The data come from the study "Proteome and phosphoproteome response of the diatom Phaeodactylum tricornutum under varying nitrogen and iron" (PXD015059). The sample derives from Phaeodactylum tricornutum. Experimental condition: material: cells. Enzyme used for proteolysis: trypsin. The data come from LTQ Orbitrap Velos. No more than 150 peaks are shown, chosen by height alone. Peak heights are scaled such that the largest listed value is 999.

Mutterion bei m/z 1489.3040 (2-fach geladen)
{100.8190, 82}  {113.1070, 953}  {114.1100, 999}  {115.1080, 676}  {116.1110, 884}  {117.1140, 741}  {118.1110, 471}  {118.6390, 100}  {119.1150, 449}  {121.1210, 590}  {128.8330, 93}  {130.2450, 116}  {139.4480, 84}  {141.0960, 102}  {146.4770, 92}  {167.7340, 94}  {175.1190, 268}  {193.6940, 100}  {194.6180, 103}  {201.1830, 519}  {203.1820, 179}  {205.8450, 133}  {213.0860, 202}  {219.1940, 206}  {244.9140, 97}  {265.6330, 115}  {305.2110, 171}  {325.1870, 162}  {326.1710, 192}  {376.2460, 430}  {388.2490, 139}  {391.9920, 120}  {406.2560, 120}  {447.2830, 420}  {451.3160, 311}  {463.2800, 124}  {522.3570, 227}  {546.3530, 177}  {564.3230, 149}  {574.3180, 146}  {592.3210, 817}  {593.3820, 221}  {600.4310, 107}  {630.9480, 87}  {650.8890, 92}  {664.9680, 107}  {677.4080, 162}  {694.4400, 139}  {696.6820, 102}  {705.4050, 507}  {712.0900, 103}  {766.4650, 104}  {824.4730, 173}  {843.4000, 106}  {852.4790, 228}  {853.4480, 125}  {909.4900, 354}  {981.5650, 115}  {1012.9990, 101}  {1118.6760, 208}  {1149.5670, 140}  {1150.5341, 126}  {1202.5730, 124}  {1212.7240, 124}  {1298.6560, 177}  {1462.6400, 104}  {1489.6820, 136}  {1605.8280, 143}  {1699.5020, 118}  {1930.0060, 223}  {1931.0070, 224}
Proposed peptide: (itraq8)-TGELFGFQNYEGVIPDIVTAAK(itraq8)
Confidence: almost certain, 99%
Calculated monoisotopic mass: 2976.6058 Da; Precursor error: -4.1 ppm; Bond coverage: 12 of 21; Source protein: Uncharacterized protein (PTTT1_LOCUS2848, A0A8J9SDP8); Measured neutral mass: 2976.593 Da; Order taken from the database: F7-N9, Y10-I14, P15-V18
Marked peaks:
114.1100: tag reporter
113.1070: tag reporter
116.1110: tag reporter
592.3210: b3
117.1140: tag reporter
115.1080: tag reporter
121.1210: tag reporter
705.4050: b4
118.1110: tag reporter
119.1150: tag reporter
909.4900: b6
451.3160: y1
852.4790: b5
522.3570: y2
593.3820: y3
1118.6760: y8
326.1710: internal IPD
1298.6560: b9
824.4730: a5
305.2110: intact tag
677.4080: y4-NH3
564.3230: a3
574.3180: b3-H2O
694.4400: y4
463.2800: b2
406.2560: b1